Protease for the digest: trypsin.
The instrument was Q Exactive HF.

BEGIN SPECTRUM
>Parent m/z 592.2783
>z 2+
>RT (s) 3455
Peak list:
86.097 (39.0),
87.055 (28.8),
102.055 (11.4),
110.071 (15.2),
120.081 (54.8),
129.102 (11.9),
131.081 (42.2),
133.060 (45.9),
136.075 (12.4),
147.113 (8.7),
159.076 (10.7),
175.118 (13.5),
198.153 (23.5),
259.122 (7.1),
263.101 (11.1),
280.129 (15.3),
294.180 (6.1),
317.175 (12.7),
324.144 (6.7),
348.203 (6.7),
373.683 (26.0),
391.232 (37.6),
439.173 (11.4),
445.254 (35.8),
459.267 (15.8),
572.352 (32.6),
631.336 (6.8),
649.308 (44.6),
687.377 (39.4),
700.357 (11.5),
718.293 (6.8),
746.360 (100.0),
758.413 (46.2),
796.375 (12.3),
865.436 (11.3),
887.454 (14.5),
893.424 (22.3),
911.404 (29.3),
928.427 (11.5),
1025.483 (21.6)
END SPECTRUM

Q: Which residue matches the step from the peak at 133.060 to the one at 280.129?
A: A residue mass of 147.068, that of phenylalanine (F), matches the observed gap of 147.069.

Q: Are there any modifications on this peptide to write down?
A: Modifications to report: none.

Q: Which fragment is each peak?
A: 133.060 = y1 +N, 280.129 = y2 +F, 718.293 = y5 +HWD, 928.427 = y7 +PI, 1025.483 = y8 +P, 159.076 = b2 +SA, 263.101 = y2-NH3, 911.404 = y7-NH3, 131.081 = a2, 348.203 = int(PIH), 439.173 = int(HWD), 445.254 = int(PPIH), 631.336 = int(PPIHW), 649.308 = int(PIHWD), 746.360 = int(PPIHWD), 796.375 = int(PIHWDF), 86.097 = immonium L/I, 87.055 = immonium N, 110.071 = immonium H, 120.081 = immonium F

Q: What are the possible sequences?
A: SAPPIHWDFN
Match confidence: almost certain, 99%